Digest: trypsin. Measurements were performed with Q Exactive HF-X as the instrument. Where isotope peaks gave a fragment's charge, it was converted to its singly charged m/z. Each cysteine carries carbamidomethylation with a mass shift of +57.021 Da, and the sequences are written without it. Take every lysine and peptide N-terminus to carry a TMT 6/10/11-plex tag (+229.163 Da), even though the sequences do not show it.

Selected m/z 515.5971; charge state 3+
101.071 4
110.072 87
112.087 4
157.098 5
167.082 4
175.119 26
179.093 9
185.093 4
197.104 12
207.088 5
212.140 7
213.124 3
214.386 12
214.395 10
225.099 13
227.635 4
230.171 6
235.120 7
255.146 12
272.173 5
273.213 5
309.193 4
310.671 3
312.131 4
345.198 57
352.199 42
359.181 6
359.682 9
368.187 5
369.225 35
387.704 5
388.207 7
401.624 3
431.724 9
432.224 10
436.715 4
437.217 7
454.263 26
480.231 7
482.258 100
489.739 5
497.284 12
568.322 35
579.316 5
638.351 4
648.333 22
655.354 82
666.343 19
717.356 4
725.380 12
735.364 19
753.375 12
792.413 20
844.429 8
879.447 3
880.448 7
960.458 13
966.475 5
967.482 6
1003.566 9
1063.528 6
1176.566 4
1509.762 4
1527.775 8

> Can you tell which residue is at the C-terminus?
Arginine, i.e. R.

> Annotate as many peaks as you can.
175.119 y1, 272.173 y2, 369.225 y3, 497.284 y4, 568.322 y5, 655.354 y6, 792.413 y7, 879.447 y8, 966.475 y9, 1063.528 y10, 345.198 b1, 482.258 b2, 579.316 b3, 666.343 b4, 753.375 b5, 1176.566 b9, 255.146 y2-17, 352.199 y3-17, 387.704 y7-18(2+), 648.333 b4-18, 735.364 b5-18, 368.187 b5-18(2+), 436.715 b6-18(2+), 480.231 b7-18(2+), 454.263 a2, 638.351 a4, 725.380 a5, 157.098 int. PS-28, 167.082 int. PS-18, 185.093 int. PS, 197.104 int. SH-28, 207.088 int. SH-18, 225.099 int. SH, 235.120 int. HP, 312.131 int. SSH, 101.071 Q immonium, 110.072 H immonium, 112.087 R-17 immonium, 230.171 whole tag

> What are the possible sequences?
DHPSSHSAQPPR (confident)

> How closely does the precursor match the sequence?
The mass error is 0.0 ppm, as the calculated m/z is 515.5971.

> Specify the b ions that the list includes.
b1, b2, b3, b4, b5 and b9.